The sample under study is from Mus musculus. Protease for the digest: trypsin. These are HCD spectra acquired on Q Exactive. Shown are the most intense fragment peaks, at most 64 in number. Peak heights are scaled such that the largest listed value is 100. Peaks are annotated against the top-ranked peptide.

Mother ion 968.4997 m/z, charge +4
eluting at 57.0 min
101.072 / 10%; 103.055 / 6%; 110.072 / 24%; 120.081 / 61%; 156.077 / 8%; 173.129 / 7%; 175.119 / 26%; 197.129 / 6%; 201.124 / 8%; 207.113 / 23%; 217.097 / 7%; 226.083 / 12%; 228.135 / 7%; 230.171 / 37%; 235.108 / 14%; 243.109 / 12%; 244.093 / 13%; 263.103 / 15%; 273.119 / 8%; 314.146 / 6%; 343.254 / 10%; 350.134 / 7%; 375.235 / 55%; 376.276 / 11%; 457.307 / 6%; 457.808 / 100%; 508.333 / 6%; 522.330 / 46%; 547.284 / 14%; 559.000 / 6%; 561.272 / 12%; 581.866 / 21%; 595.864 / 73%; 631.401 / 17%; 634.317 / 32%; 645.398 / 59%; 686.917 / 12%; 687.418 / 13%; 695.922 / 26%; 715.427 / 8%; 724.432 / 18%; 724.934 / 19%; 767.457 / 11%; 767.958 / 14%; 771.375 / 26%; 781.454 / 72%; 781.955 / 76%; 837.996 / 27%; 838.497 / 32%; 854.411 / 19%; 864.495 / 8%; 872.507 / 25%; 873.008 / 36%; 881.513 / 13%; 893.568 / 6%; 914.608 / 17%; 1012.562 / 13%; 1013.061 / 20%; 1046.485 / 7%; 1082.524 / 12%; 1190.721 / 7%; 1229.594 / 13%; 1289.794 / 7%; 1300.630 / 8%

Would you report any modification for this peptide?
Yes. What should be reported: a TMT 6/10/11-plex tag on the N-terminus, a TMT 6/10/11-plex tag on K2 and oxidation on M23.

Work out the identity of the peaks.
101.07,imm Q
110.07,imm H
120.08,imm F
173.13,int. VT-CO
175.12,y1
201.12,int. VT
207.11,int. SF-CO
217.10,int. SF-H2O
228.14,int. NL
230.17,intact tag
235.11,int. SF
243.11,int. NQ
244.09,int. DQ
263.10,int. FD
273.12,int. TGN
314.15,int. NQA
343.25,b1
350.13,int. SFD
375.24,y3
457.81,b4++
522.33,b5++
547.28,y5
595.86,b6++
634.32,y6
645.40,b7++
686.92,b8-H2O++
687.42,b8-H2O++ M+1
695.92,b8++
715.43,b9-H2O++
724.43,b9++
724.93,b9++ M+1
771.38,y7
781.45,b10++
781.96,b10++ M+1
838.00,b11++
838.50,b11++ M+1
854.41,y8-CH4SO
872.51,b12-H2O++
873.01,b12-NH3++
881.51,b12++
914.61,b4
1012.56,b14++
1013.06,b14++ M+1
1046.49,y18-H2O++
1082.52,y10-CH4SO
1190.72,b6
1229.59,y11-CH4SO
1289.79,b7
1300.63,y12-CH4SO

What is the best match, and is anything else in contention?
(+229.16)-IK(+229.16)VDEFVTGNLSFDQINQAFDLM(+15.99)HSGDSIR
Conf.: 99%

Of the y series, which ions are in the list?
y1, y3, y5, y6 and y7.

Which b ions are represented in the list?
b1, b4, b5, b6, b7, b8, b9, b10, b11, b12 and b14.